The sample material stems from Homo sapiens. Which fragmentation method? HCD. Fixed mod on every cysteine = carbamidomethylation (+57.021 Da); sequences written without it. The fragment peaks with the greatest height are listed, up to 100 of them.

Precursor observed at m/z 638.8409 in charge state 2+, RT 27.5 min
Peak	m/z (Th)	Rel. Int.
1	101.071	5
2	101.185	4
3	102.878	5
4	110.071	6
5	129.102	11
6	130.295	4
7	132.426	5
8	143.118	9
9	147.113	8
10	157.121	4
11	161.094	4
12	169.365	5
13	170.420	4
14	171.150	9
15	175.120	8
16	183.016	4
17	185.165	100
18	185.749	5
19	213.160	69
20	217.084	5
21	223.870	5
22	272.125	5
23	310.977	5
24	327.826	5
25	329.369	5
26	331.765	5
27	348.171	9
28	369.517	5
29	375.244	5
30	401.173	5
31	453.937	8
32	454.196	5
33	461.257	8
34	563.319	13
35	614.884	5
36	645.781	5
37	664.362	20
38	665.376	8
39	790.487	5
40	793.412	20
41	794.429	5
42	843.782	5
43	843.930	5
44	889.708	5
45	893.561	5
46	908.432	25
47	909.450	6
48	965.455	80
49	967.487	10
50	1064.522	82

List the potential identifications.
{"LVVGDETTSSLR": "99%"}

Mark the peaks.
185.165 is a2; 1064.522 is y10; 965.455 is y9; 213.160 is b2; 908.432 is y8; 664.362 is y6; 793.412 is y7; 563.319 is y5; 175.120 is y1; 272.125 is VGD internal

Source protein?
Collagen alpha-1(XIV) chain (COL14A1, Q05707), residues 741 to 752.